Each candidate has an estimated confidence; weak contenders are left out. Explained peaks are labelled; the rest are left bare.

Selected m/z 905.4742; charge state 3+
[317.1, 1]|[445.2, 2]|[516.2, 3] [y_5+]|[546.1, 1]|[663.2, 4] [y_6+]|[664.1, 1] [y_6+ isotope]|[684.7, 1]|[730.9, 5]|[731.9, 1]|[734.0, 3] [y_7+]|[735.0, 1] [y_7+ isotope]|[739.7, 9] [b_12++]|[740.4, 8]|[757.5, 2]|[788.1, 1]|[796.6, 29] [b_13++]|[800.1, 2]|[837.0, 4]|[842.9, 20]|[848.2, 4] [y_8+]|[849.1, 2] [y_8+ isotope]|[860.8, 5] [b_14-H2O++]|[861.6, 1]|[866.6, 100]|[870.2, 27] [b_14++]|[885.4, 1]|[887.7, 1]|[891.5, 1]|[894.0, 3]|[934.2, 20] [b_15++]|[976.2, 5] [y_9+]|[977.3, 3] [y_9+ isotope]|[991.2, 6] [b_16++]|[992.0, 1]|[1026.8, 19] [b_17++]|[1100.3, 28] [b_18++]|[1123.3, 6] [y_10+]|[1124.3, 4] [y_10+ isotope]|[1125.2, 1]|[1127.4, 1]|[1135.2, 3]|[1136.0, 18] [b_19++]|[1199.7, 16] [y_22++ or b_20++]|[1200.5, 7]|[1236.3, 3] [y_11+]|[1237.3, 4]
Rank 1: (+229.16)-SPNIDQLASHSVLFQNAFAQQAV
Confidence in the match: 90%
Modifications: a TMT 6/10/11-plex tag on the N-terminus
Elemental formula: C118[13C]4H189N32[15N]O37
Precursor mass error: -0.7 ppm
Share of listed intensity explained: 56%
Cleavages seen: 8 of 22
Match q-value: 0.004

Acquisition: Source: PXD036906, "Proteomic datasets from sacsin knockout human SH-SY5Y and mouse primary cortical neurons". Sample from Mus musculus. Digestion of the proteins employed trypsin. The data were collected using CID fragmentation. The fragment scans are low resolution (about ±0.5 m/z).